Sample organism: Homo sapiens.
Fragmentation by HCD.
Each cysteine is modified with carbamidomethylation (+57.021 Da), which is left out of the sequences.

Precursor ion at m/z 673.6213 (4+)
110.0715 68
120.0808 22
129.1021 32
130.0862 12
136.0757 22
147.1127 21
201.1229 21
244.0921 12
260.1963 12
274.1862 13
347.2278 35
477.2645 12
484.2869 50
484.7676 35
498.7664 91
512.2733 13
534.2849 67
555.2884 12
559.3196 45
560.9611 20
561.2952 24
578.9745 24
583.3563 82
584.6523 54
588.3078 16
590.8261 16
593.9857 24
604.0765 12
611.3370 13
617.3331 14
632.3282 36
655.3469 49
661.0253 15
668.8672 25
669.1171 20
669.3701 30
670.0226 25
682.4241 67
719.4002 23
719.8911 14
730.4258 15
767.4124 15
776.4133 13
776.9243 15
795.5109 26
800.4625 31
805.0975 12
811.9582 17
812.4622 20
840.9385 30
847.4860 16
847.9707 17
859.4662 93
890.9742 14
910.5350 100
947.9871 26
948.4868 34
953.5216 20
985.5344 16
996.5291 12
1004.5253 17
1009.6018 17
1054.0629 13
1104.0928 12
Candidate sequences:
  LFTKELEHALEKNEVDLVVHSLK - confident, 99%
Modified residues: none; Calculated monoisotopic mass: 2690.4643 Da; Source protein: Porphobilinogen deaminase (HMBS, P08397); Location: 76-98; Species: Homo sapiens; Order taken from the database: L1-A9, L10-E14
Assigned peaks: 110.07: H immonium | 120.08: F immonium | 129.10: y1-H2O | 130.09: y1-NH3 | 147.11: y1 | 260.20: y2 | 347.23: y3 | 484.29: y4 | 583.36: y5 | 669.12: precursor-H2O⁴⁺ | 669.37: precursor-NH3⁴⁺ | 682.42: y6 | 795.51: y7 | 811.96: y14²⁺ | 812.46: y14²⁺ isotope | 910.54: y8 | 996.53: b17-H2O²⁺ | 1009.60: y9